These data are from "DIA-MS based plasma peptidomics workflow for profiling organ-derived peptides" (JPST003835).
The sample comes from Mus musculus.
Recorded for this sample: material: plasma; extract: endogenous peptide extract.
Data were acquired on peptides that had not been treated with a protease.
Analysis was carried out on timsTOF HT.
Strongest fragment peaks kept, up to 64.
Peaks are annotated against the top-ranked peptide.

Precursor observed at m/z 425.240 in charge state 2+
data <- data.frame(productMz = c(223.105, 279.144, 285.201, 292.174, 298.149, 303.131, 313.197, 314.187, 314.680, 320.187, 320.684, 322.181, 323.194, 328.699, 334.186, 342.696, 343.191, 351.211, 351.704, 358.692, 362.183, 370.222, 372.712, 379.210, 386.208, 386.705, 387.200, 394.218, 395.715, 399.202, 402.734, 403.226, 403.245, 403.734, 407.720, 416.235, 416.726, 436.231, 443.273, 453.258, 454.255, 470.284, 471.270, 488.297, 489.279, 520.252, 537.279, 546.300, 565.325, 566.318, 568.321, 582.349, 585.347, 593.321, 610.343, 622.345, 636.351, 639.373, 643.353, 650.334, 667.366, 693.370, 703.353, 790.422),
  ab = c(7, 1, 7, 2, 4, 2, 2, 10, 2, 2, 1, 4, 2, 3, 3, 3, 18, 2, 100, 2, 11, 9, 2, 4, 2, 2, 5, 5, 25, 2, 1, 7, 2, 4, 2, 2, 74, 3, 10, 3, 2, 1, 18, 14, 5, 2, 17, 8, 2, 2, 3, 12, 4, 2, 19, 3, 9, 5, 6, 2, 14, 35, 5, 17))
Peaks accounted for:
mz,ion
416.73,prec-NH3^2
693.37,y7
610.34,b6-NH3
471.27,b5
537.28,y5
667.37,b7-NH3
362.18,y3-NH3
443.27,a5
314.19,b6^2
636.35,y6
370.22,b4
223.11,y2
285.20,a3
379.21,y3
334.19,b7-NH3^2
453.26,b5-H2O
342.70,b7^2
416.24,prec-H2O^2
313.20,b3
520.25,y5-NH3
Potential peptides:
  RGVGTRGF	99%
Chemical formula: C36H60N14O10 | Calculated monoisotopic mass: 848.4617 Da | Matched intensity: 47% | Bonds covered: 7 of 7 | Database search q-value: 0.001 | Neutral mass: 848.465 Da | Order not fixed by the main ion series: none